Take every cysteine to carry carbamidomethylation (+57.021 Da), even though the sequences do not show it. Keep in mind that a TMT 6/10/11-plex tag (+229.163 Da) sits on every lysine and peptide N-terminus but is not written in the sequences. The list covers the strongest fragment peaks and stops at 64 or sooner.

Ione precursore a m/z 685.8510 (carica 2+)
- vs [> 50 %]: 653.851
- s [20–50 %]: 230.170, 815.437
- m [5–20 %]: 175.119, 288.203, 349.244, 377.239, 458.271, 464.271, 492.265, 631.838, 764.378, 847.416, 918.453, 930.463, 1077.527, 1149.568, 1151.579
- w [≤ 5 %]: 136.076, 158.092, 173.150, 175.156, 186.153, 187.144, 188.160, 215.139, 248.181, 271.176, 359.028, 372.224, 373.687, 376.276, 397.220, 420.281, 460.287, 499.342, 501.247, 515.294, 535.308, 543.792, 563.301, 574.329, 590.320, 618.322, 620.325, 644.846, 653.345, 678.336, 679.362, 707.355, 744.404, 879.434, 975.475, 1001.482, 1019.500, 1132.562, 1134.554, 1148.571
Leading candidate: FDAGSGM(+15.99)ATIR 99%
Modified residues: oxidation on M7; Monoisotopic mass: 1369.6863 Da; Precursor mass error: +0.8 ppm; Backbone bonds with an ion: 9 of 10; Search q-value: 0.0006; Protein: Basement membrane-specific heparan sulfate proteoglycan core protein (HSPG2, P98160); Organism: Homo sapiens; Observed mass: 1369.687 Da
Labelled peaks:
175.119: y1
288.203: y2
460.287: y4
879.434: y9
377.239: b1
492.265: b2
563.301: b3
620.325: b4
707.355: b5
764.378: b6
158.092: y1-NH3
271.176: y2-NH3
372.224: y3-NH3
744.404: y8-CH4SO
815.437: y9-CH4SO
930.463: y10-CH4SO
847.416: b7-CH4SO
918.453: b8-CH4SO
1019.500: b9-CH4SO
349.244: a1
464.271: a2
535.308: a3
679.362: a5
653.851: parent-CH4SO 2+
230.170: cleaved tag

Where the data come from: Organism(s): Homo sapiens. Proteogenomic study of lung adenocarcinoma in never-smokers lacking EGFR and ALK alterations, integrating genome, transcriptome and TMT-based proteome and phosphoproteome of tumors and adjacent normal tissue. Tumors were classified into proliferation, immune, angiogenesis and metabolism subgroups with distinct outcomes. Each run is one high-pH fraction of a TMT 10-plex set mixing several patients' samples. Experimental condition: material: lung tissue; clinical group: never-smoker lung adenocarcinoma without EGFR or ALK alteration; extract: tryptic peptides, high-pH reversed-phase fraction, global proteome; fraction: 15. Digestion protease: trypsin. Instrument used: Q Exactive. Fragmentation used: HCD.